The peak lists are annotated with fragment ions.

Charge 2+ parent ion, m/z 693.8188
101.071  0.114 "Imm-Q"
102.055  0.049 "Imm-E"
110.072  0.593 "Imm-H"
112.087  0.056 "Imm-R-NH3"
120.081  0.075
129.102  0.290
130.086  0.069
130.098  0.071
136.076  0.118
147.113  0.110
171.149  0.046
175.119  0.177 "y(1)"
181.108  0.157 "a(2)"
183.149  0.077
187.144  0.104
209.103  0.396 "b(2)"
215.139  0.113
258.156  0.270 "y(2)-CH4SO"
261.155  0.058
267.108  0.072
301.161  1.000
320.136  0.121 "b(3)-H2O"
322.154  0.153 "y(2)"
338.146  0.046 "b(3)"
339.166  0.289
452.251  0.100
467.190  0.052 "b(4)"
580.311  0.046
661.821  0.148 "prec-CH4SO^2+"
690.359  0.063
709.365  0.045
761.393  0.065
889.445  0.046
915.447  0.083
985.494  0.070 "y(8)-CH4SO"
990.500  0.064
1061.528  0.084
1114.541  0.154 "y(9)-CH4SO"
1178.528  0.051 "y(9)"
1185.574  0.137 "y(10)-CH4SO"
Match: HAEEQELLDM(ox)R
ID confidence: 0.99
Also possible: none in contention
Mods: oxidation on M10
Molecular formula: C56H91N17O22S
Monoisotopic mass: 1385.6245 Da
Precursor error: -1.1 ppm
Intensity explained: 47%
Observed mass: 1385.623 Da

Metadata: In terms of species, the sample is from Drosophila melanogaster. Protease for the digest: trypsin. The instrument in this experiment was Q Exactive; ions were fragmented by HCD.